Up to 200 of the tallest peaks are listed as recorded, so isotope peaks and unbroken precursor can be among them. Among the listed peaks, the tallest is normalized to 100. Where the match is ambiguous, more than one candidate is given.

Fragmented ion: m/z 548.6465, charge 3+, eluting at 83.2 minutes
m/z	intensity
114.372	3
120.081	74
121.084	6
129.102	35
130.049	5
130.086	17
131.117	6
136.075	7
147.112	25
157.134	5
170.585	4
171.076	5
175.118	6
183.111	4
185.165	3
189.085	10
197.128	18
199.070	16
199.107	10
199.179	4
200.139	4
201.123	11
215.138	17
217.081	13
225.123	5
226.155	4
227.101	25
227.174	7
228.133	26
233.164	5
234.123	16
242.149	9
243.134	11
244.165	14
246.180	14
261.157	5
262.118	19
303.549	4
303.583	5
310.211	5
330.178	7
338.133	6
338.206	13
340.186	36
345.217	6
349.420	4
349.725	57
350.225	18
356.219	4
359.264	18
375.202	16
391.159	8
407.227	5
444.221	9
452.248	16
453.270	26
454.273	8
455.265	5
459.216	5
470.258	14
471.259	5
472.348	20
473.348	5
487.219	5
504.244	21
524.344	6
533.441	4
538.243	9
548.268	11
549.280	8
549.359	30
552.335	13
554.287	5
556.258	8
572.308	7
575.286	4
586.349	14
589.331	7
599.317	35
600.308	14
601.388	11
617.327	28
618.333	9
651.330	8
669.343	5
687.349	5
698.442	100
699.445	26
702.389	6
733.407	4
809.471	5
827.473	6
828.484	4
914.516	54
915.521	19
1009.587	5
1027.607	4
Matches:
#1 ELINFLSEPEILVK: firm
Formula: C77H126N16O23
Backbone bonds with an ion: 11 of 13
Taxon: Bos taurus
Measured neutral mass: 1642.918 Da
Fragment annotation: 698.442: y6 | 120.081: imm F | 349.725: y6²⁺ | 914.516: y8 | 340.186: internal-PEI | 599.317: b5-H2O | 129.102: y1-H2O | 617.327: b5 | 453.270: internal-PEIL | 699.445: y6+i | 228.133: internal-IN | 147.112: y1 | 227.101: internal-EP | 472.348: y4 | 915.521: y8+i | 262.118: internal-NF | 350.225: y6²⁺+i | 359.264: y3 | 215.138: a2 | 130.086: y1-NH3 | 199.070: internal-SE-H2O | 375.202: internal-INF | 234.123: internal-NF-CO | 452.248: b4-H2O | 246.180: y2 | 600.308: b5-NH3 | 470.258: b4 | 217.081: internal-SE | 552.335: internal-PEILV | 338.206: b3-H2O | 601.388: y5 | 243.134: b2 | 201.123: internal-LS | 199.107: internal-EP-CO | 189.085: internal-SE-CO | 618.333: b5+i | 454.273: internal-PEIL+i | 589.331: a5 | 227.174: internal-LI | 121.084: imm F+i | 473.348: y4+i | 809.471: y7-H2O | 261.157: internal-FL | 233.164: internal-FL-CO | 225.123: b2-H2O | 471.259: b4+i | 1009.587: y9-H2O | 200.139: internal-IN-CO | 356.219: b3 | 1027.607: y9 | 199.179: internal-LI-CO | 183.111: internal-LS-H2O

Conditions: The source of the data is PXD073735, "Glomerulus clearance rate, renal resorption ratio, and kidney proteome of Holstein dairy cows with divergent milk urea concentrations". Sampled organism(s): Bos taurus. The sample was digested using trypsin. Instrument of acquisition: Q Exactive HF.